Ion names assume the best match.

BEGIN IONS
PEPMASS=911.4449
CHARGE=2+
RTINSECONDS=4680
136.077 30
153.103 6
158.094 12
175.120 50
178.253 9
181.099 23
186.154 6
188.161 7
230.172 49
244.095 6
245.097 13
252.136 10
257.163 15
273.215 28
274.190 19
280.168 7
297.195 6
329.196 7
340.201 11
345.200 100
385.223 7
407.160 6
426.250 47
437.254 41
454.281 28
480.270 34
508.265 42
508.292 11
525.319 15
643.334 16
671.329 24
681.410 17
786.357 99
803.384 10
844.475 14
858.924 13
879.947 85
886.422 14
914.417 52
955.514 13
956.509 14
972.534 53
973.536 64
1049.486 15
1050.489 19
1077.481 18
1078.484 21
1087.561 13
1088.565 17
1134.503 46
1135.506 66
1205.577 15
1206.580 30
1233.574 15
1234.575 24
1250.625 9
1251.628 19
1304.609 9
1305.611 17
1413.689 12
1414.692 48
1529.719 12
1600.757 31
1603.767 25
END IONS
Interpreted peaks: 136.077 [imm Y]; 158.094 [y1-17]; 175.120 [y1]; 230.172 [cleaved tag]; 257.163 [y2-17]; 274.190 [y2]; 345.200 [b1]; 407.160 [internal YDQ]; 454.281 [y4-64]; 480.270 [a2]; 508.265 [b2]; 525.319 [y5-64]; 643.334 [a3]; 671.329 [b3]; 681.410 [y7-64]; 786.357 [b4]; 844.475 [y8-64]; 886.422 [a5]; 914.417 [b5]; 972.534 [y9-64]; 973.536 [y9-64 M+1]; 1049.486 [a6]; 1050.489 [a6 M+1]; 1077.481 [b6]; 1078.484 [b6 M+1]; 1087.561 [y10-64]; 1088.565 [y10-64 M+1]; 1134.503 [b7]; 1205.577 [a8]; 1233.574 [b8]; 1250.625 [y11-64]; 1304.609 [b9]; 1413.689 [y12-64]
Top hit: (tmt)-DYYDQYGVAPM(ox)VR
Probability correct: 0.99
Close rivals: none close
Chemical formula: C79[13C]4H121N18[15N]O25S; Share of listed intensity explained: 59%; Protein match: Sulfur relay protein, TusE/DsrC/DsvC family (Dhaf_0261, B8G0R0); Order not shown by the fragments: P10-M11

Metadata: The biological material was derived from Desulfitobacterium hafniense DCB-2. The sample: strain: DCB-2; material: cells; extract: OFF-Gel peptide fraction; fraction: 01. Proteins were digested with trypsin. Mass spectrometer Orbitrap Fusion Lumos, fragmentation HCD.